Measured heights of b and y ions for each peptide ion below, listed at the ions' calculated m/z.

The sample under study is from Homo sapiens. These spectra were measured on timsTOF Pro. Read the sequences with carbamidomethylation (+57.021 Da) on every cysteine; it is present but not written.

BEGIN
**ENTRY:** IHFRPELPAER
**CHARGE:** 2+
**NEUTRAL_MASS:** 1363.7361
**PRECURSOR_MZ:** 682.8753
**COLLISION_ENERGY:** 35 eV
mass/charge	Intensity	ion
251.150	46	b2
398.219	59	b3
472.251	46	y4
554.320	58	b4
585.336	98	y5
780.415	89	b6
811.431	100	y7
893.499	73	b7
1061.589	18	b9
1190.632	18	b10
END

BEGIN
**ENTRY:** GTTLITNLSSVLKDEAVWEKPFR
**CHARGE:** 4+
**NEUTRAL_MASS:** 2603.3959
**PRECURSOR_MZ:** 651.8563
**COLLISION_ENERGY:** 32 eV
mass/charge	Intensity	ion
373.208	39	b4
419.240	77	y3
481.266	56	y7++
547.335	50	y4
587.340	35	b6
676.378	31	y5
862.457	100	y6
895.975	66	y15++
952.517	56	y16++
1116.605	39	y19++
1276.632	47	y10
END

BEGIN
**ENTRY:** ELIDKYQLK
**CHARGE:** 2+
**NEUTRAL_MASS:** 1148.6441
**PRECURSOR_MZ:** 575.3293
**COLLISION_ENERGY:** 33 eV
mass/charge	Intensity	ion
551.319	73	y4
679.414	75	y5
794.441	58	y6
907.525	82	y7
1003.546	100	b8
END

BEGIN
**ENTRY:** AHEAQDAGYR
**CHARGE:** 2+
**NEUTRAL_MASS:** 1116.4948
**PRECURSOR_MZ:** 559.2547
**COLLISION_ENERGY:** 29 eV
mass/charge	Intensity	ion
338.146	69	b3
395.204	36	y3
709.326	52	y6
780.363	71	y7
909.406	100	y8
END

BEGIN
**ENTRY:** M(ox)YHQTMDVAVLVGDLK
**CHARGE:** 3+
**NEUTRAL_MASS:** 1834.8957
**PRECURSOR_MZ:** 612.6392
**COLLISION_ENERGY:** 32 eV
mass/charge	Intensity	ion
260.197	100	y2
372.237	43	y7++
375.224	40	y3
432.245	28	y4
448.165	38	b3
462.173	54	b7++
511.707	46	b8++
531.314	30	y5
576.224	43	b4
644.398	96	y6
677.271	34	b5
743.466	33	y7
763.406	38	y14++
808.312	28	b6
814.503	37	y8
913.572	26	y9
923.339	60	b7
1022.407	65	b8
1093.444	10	b9
END

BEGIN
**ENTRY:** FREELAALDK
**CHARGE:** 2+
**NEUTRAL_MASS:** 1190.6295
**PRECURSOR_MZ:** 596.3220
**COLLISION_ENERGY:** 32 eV
mass/charge	Intensity	ion
304.177	54	b2
446.261	46	y4
562.262	41	b4
675.346	52	b5
746.383	100	b6
817.420	31	b7
888.467	20	y8
930.504	37	b8
1045.531	26	b9
END

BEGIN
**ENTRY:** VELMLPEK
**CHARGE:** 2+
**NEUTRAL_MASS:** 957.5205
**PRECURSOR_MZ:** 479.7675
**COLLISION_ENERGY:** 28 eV
mass/charge	Intensity	ion
373.208	100	y3
486.292	44	y4
617.333	81	y5
730.417	66	y6
859.459	82	y7
END

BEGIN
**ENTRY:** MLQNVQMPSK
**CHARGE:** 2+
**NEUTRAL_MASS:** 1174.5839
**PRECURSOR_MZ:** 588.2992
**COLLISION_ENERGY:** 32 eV
mass/charge	Intensity	ion
234.145	33	y2
331.198	60	y3
373.190	29	b3
462.238	54	y4
487.233	52	b4
586.302	35	b5
590.297	37	y5
689.365	53	y6
714.360	45	b6
803.408	81	y7
845.401	18	b7
931.467	100	y8
942.454	19	b8
1044.551	24	y9
END

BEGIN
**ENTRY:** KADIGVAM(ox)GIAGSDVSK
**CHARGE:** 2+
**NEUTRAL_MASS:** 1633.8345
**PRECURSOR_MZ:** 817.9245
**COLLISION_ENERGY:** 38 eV
mass/charge	Intensity	ion
333.213	45	y3
428.250	72	b4
448.240	82	y4
485.272	37	b5
584.340	41	b6
592.294	69	y6
655.377	100	b7
663.331	35	y7
776.415	50	y8
833.436	41	y9
859.434	80	b9
972.518	50	b10
980.472	39	y10
1051.509	43	y11
1207.599	41	y13
1302.636	15	b14
1401.704	36	b15
END

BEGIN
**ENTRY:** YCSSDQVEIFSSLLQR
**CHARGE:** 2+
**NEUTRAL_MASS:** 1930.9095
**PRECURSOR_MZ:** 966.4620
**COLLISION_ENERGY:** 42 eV
mass/charge	Intensity	ion
416.262	100	y3
613.192	86	b5
616.378	55	y5
703.410	91	y6
741.251	87	b6
840.319	42	b7
850.478	50	y7
963.562	72	y8
1082.446	45	b9
1092.605	59	y9
1191.673	61	y10
1229.514	49	b10
1319.732	63	y11
END

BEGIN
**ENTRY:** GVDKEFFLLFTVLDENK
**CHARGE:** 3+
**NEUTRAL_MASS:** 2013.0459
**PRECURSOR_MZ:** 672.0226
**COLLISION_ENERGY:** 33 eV
mass/charge	Intensity	ion
261.156	65	y2
390.198	63	y3
468.745	96	b8++
505.225	77	y4
618.309	100	y5
676.330	77	b6
717.378	93	y6
818.425	71	y7
823.398	38	b7
936.483	41	b8
965.494	81	y8
1049.567	47	b9
1078.578	82	y9
END

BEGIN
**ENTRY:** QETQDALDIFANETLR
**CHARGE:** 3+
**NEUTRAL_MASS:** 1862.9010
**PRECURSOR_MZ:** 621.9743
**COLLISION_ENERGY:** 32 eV
mass/charge	Intensity	ion
389.251	94	y3
632.336	52	y5
673.279	57	b6
703.373	100	y6
850.442	97	y7
END

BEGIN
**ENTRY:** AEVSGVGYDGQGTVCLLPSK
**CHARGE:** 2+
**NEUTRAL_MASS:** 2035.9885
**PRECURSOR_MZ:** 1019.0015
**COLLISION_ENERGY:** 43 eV
mass/charge	Intensity	ion
331.198	100	y3
387.187	58	b4
444.209	33	b5
543.277	78	b6
600.299	60	b7
717.396	42	y6
878.389	44	b9
974.534	42	y9
1063.469	40	b11
1274.641	55	y12
1437.704	46	y13
1593.794	8	y15
END